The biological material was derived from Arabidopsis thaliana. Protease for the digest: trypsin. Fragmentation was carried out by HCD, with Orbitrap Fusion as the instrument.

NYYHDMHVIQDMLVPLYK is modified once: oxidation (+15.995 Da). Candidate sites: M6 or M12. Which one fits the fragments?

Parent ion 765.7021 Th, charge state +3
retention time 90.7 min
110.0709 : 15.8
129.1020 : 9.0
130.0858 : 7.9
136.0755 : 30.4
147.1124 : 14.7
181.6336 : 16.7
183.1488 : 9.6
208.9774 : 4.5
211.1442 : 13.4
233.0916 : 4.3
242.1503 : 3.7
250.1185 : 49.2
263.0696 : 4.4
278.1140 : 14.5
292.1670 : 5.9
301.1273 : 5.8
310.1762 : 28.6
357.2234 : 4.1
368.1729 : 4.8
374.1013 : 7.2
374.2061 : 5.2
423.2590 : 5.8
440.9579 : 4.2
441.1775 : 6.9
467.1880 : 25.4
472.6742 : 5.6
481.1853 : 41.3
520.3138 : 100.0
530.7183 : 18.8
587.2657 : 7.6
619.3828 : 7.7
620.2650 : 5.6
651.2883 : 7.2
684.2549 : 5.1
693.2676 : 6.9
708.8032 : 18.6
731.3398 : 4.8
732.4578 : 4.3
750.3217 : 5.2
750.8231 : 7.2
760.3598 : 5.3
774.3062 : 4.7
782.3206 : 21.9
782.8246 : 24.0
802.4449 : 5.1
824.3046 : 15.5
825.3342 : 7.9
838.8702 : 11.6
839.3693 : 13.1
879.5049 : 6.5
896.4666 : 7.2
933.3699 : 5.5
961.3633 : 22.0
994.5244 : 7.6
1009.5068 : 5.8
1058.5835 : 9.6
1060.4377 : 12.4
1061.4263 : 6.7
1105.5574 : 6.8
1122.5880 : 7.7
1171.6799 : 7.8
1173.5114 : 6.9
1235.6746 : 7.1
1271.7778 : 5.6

It sits on M12: NYYHDMHVIQDM(+15.99)LVPLYK. A fit to b7²⁺ at 481.1853, b8²⁺ at 530.7183 and b7 at 961.3633 is obtained with M12 and not with M6.

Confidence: firm
Peak identities:
* 110.0709 = imm H
* 129.1020 = y1-H2O
* 130.0858 = y1-NH3
* 136.0755 = imm Y
* 147.1124 = y1
* 183.1488 = PL-CO internal
* 211.1442 = PL internal
* 242.1503 = IQ internal
* 250.1185 = a2
* 263.0696 = DM(+15.99) internal
* 278.1140 = b2
* 292.1670 = y2-H2O
* 301.1273 = YH internal
* 310.1762 = y2
* 368.1729 = MHV internal
* 374.2061 = PLY internal
* 423.2590 = y3
* 441.1775 = b3
* 472.6742 = b7-NH3²⁺
* 481.1853 = b7²⁺
* 520.3138 = y4
* 530.7183 = b8²⁺
* 587.2657 = b9²⁺
* 619.3828 = y5
* 651.2883 = b10²⁺
* 693.2676 = b5
* 708.8032 = b11²⁺
* 732.4578 = y6
* 782.3206 = b12²⁺
* 782.8246 = b12²⁺ 13C
* 824.3046 = b6
* 838.8702 = b13²⁺
* 839.3693 = b13²⁺ 13C
* 879.5049 = y7
* 933.3699 = a7
* 961.3633 = b7
* 994.5244 = y8
* 1009.5068 = y16²⁺
* 1058.5835 = y9-CH4SO
* 1060.4377 = b8
* 1105.5574 = y9-NH3
* 1122.5880 = y9
* 1171.6799 = y10-CH4SO
* 1173.5114 = b9
* 1235.6746 = y10